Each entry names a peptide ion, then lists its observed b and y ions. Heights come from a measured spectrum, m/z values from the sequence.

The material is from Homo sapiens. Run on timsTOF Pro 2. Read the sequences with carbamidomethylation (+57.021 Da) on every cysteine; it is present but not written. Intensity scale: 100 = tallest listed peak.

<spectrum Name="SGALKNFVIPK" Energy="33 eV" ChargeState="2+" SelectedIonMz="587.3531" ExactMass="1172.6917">
<Mz>216.098 244.166 329.182 357.250 456.318 457.277 571.320 603.386 717.429 718.388 817.457 930.541</Mz>
<int>100 52 42 72 20 8 83 43 21 51 42 36</int>
<label>"b3" "y2" "b4" "y3" "y4" "b5" "b6" "y5" "y6" "b7" "b8" "b9"</label>
</spectrum>

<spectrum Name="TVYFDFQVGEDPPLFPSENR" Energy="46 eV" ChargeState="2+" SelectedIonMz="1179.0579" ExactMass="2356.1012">
<Mz>289.162 364.187 505.237 602.289 626.282 749.358 901.409 959.495 1000.477 1056.547 1171.574 1186.542 1300.617 1301.568 1357.638 1456.707 1495.674 1584.765</Mz>
<int>16 8 23 100 27 8 24 24 28 46 19 8 15 7 29 7 26 8</int>
<label>"y2" "b3" "y4" "y5" "b5" "y6" "b7" "y8" "b8" "y9" "y10" "b10" "y11" "b11" "y12" "y13" "b13" "y14"</label>
</spectrum>

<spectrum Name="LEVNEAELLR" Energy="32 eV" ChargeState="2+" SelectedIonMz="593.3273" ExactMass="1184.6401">
<Mz>243.134 342.202 401.287 530.330 585.288 601.367 730.409 844.452 943.521 1072.563</Mz>
<int>73 13 100 89 58 71 55 41 46 12</int>
<label>"b2" "b3" "y3" "y4" "b5" "y5" "y6" "y7" "y8" "y9"</label>
</spectrum>

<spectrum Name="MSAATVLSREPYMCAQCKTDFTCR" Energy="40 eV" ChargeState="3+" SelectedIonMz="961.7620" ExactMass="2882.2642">
<Mz>361.154 436.197 561.270 583.266 698.293 719.347 799.340 917.487 978.925 1046.530 1151.010 1162.008 1215.525 1262.066 1275.068 1437.687 1577.633 1597.717 1668.754</Mz>
<int>100 56 88 62 14 57 35 13 53 39 30 52 64 29 38 39 74 13 27</int>
<label>"b4" "y3" "b6" "y4" "y5" "b13^2" "y6" "b9" "b17^2" "b10" "b20^2" "y18^2" "y9" "y20^2" "b22^2" "b13" "y12" "b14" "b15"</label>
</spectrum>

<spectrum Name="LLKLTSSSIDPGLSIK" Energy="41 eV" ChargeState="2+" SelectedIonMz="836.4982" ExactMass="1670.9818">
<Mz>260.197 347.229 355.270 460.313 468.354 517.334 569.402 614.387 656.434 729.414 743.466 830.498 842.498 929.530 1016.562 1058.609 1103.594 1204.642 1317.726 1445.821</Mz>
<int>29 28 32 7 26 24 41 100 20 31 47 6 31 42 17 38 48 23 13 28</int>
<label>"y2" "y3" "b3" "y4" "b4" "y5" "b5" "y6" "b6" "y7" "b7" "b8" "y8" "y9" "y10" "b10" "y11" "y12" "y13" "y14"</label>
</spectrum>

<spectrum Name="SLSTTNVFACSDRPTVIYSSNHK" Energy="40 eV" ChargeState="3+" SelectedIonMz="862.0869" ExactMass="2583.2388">
<Mz>201.123 284.172 288.155 389.203 398.215 474.251 490.251 572.279 604.294 651.352 703.362 720.333 735.342 832.396 848.426 867.915 868.917 941.449 990.983 1048.005 1048.542 1050.507 1081.498 1098.529 1145.595 1149.053 1151.044 1192.569 1301.696</Mz>
<int>49 36 87 43 61 43 18 43 39 43 71 18 44 80 84 98 100 43 64 100 34 87 34 85 20 85 51 97 38</int>
<label>"b2" "y2" "b3" "b4" "y3" "y8^2" "b5" "y5" "b6" "y11^2" "b7" "b13^2" "y6" "y14^2" "y7" "y15^2" "b16^2" "y16^2" "y17^2" "y18^2" "y9" "b19^2" "b10" "y19^2" "y10" "y20^2" "b21^2" "y21^2" "y11"</label>
</spectrum>

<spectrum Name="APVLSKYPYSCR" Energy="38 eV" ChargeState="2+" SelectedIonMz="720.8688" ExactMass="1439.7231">
<Mz>175.119 268.166 585.245 856.493 1060.488 1173.572 1272.641</Mz>
<int>100 97 72 14 70 31 32</int>
<label>"y1" "b3" "y4" "b8" "y8" "y9" "y10"</label>
</spectrum>

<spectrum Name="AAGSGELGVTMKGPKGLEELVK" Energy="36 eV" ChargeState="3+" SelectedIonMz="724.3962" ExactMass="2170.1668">
<Mz>287.135 473.199 488.308 506.806 535.316 599.364 664.884 715.408 764.942 787.456 793.453 849.995 914.516 915.551 943.027 963.504 986.543 1015.054 1050.572 1197.720</Mz>
<int>14 16 26 79 32 48 55 74 36 13 56 14 70 48 86 31 66 27 100 29</int>
<label>"b4" "b6" "y4" "y9^2" "y10^2" "y11^2" "y12^2" "y13^2" "y14^2" "y7" "y15^2" "y16^2" "y17^2" "y8" "y18^2" "b20^2" "y19^2" "y20^2" "y21^2" "y11"</label>
</spectrum>

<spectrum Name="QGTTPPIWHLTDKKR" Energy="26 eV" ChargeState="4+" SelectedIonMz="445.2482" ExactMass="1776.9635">
<Mz>287.135 303.214 388.183 431.309 449.267 542.307 546.336 598.849 647.375 647.383 695.372 695.901 760.468 897.526 1083.606</Mz>
<int>6 35 11 61 52 87 5 14 49 100 30 13 51 5 7</int>
<label>"b3" "y2" "b4" "y3" "y7^2" "y8^2" "y4" "y9^2" "y10^2" "y5" "b7" "y11^2" "y6" "y7" "y8"</label>
</spectrum>

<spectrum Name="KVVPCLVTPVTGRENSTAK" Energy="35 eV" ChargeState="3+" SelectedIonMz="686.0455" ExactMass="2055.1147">
<Mz>228.171 327.239 520.273 580.307 630.831 680.365 697.407 736.907 796.475 816.922 862.438 865.449 897.523 914.983 955.512 963.485 964.517 1159.607 1260.654 1359.723</Mz>
<int>26 70 37 72 78 24 11 55 43 24 39 100 11 14 51 59 67 23 33 11</int>
<label>"b2" "b3" "y5" "y11^2" "y12^2" "y13^2" "b6" "y14^2" "b7" "y15^2" "y8" "y16^2" "b8" "y17^2" "b18^2" "y9" "y18^2" "y11" "y12" "y13"</label>
</spectrum>

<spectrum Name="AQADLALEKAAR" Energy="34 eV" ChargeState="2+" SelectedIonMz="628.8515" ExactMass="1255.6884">
<Mz>271.140 317.193 386.167 445.288 499.251 570.288 574.331 683.372 687.415 758.452 812.415 871.536 986.563 1057.600 1082.584</Mz>
<int>25 100 72 79 20 20 78 33 28 85 7 38 67 84 17</int>
<label>"b3" "y3" "b4" "y4" "b5" "b6" "y5" "b7" "y6" "y7" "b8" "y8" "y9" "y10" "b11"</label>
</spectrum>